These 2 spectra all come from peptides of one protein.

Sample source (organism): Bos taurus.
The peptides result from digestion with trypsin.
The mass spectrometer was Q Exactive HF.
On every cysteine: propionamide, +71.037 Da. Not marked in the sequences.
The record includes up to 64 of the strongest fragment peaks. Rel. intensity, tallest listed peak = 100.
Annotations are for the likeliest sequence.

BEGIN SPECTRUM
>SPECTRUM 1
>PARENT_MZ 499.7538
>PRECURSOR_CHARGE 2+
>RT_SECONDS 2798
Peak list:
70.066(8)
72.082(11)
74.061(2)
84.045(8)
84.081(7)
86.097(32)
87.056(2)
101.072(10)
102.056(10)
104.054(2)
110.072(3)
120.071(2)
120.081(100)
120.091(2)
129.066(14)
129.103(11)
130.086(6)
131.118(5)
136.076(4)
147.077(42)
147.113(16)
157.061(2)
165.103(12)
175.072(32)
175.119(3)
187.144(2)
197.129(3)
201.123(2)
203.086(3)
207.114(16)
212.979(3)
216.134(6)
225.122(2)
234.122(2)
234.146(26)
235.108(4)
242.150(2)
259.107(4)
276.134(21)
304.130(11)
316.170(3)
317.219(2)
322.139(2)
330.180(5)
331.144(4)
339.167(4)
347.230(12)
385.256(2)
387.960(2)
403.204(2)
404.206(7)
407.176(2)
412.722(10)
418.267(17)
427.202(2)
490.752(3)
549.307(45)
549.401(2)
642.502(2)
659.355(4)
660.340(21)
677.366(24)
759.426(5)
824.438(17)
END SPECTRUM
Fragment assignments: 120.081: imm F; 549.307: y5; 147.077: a2; 86.097: imm L/I; 175.072: b2; 234.146: y2; 677.366: y6; 276.134: internal FQ; 660.340: y6-17; 418.267: y4; 824.438: y7; 147.113: y1; 207.114: internal SF-28; 347.230: y3; 129.103: y1-18; 304.130: b3-18; 412.722: y7^2; 101.072: imm Q; 84.045: imm Q-17; 84.081: imm K-17; 404.206: y7-17^2; 130.086: y1-17; 216.134: y2-18; 330.180: y6-18^2; 331.144: internal QMA; 235.108: internal SF; 659.355: y6-18; 203.086: internal MA; 490.752: precursor-18^2; 316.170: internal MAL; 157.061: b2-18; 407.176: internal FQM; 322.139: b3; 201.123: y4-17^2; 403.204: internal MALS; 104.054: imm M
Peptide call: SSFQMALSK (very high)

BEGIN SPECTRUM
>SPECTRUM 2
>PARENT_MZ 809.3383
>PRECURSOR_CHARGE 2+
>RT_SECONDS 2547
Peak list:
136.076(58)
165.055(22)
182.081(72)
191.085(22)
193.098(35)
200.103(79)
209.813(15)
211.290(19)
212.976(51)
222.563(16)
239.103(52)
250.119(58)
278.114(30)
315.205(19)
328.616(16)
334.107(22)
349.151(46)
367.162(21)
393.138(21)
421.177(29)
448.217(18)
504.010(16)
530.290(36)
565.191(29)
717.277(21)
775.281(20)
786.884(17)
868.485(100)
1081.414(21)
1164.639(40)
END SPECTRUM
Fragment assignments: 200.103: internal AQ; 182.081: y1; 136.076: imm Y; 250.119: a2; 239.103: y2; 349.151: y3-18; 278.114: b2; 565.191: b5; 421.177: y4-17; 393.138: b3; 367.162: y3; 1081.414: b10; 775.281: b7-17
Peptide call: NYDGDVQSDSVAQGY (very high)

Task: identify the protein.
Isocitrate dehydrogenase [NADP] cytoplasmic (IDH1, Q9XSG3).

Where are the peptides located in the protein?
SSFQMALSK (195-203), NYDGDVQSDSVAQGY (271-285).

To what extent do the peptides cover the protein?
Sequence coverage is 6% (24 of 414 residues).